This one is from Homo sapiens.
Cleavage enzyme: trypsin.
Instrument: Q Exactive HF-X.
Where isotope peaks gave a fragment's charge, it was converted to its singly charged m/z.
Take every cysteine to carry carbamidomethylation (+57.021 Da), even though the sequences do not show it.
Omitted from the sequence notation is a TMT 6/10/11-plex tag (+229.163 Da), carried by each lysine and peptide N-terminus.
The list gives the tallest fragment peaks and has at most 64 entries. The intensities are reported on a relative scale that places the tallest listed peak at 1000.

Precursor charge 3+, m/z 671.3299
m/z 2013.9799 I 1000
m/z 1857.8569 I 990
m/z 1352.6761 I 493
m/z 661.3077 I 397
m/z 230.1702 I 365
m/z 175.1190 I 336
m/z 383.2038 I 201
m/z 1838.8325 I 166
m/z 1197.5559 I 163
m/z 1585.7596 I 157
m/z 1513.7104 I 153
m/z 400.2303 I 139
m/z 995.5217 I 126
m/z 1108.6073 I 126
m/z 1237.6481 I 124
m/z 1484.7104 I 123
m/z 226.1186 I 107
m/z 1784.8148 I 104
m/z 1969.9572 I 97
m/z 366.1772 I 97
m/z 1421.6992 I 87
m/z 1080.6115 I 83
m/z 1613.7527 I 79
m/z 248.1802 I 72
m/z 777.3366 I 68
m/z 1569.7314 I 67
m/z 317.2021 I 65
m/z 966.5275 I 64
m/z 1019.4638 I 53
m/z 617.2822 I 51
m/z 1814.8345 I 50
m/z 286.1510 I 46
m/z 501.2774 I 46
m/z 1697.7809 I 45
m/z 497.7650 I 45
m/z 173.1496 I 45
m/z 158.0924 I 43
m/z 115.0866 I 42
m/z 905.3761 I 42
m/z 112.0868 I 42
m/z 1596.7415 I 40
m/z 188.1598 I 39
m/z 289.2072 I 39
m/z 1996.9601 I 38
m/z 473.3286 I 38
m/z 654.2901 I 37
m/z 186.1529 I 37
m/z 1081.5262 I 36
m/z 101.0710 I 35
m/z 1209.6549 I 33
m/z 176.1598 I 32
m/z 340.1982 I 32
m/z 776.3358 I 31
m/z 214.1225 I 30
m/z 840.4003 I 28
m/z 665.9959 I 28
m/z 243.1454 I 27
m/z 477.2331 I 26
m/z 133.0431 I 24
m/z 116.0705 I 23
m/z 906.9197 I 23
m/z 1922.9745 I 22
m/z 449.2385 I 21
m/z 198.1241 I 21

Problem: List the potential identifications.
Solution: SCCKLEDCTPQR
Confidence: 99%
Alternative assignments: none in contention

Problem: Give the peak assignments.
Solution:
* 101.07 = Q immonium
* 112.09 = R-NH3 immonium
* 133.04 = C(cam) immonium
* 158.09 = y1-NH3
* 175.12 = y1
* 230.17 = tag ion
* 286.15 = y2-NH3
* 289.21 = a1
* 317.20 = b1
* 383.20 = y3-NH3
* 400.23 = y3
* 449.24 = a2
* 477.23 = b2
* 497.77 = b4^2+
* 501.28 = y4
* 661.31 = y5
* 776.34 = y6
* 905.38 = y7

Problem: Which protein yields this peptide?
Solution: Tetraspanin-6 (TSPAN6, O43657), residues 176 to 187.